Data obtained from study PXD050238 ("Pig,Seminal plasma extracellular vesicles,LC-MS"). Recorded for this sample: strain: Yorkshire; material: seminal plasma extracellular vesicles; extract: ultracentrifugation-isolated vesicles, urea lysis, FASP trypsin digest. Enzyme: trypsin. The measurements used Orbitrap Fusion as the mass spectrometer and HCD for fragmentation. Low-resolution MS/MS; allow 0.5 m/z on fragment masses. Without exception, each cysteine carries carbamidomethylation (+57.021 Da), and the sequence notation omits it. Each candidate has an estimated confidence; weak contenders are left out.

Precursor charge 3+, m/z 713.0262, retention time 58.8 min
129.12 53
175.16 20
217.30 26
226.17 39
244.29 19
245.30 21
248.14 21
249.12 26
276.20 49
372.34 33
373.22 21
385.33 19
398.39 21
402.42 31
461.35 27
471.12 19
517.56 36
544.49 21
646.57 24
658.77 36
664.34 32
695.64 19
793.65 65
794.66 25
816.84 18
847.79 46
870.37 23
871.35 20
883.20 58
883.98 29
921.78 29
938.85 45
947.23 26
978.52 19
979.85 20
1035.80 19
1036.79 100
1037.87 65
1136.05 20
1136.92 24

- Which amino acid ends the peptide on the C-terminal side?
  Arginine, written R.

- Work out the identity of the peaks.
  y8 (1036.79) | y8 isotope (1037.87) | y6 (793.65) | y15++ (883.20) | y14++ (847.79) | y4 (517.56) | y17+++ or b12-H2O++ (664.34) | y3 (402.42) | y7 (921.78) | a2 (217.30) | y16++ (947.23) | y6 isotope (794.66) | y5 (646.57) | b2 (245.30)

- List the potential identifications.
  FPQATDQTLVDKFEDNLR
Conf.: confident
Competing matches: none found

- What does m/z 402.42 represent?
  m/z 402.42 = y3; the last 3 residues (NLR), charge 1+.

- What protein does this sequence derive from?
  non-specific serine/threonine protein kinase (MYO3B, A0A4X1VKX1), residues 788 to 805; the same sequence is also encoded elsewhere (other genes: 10).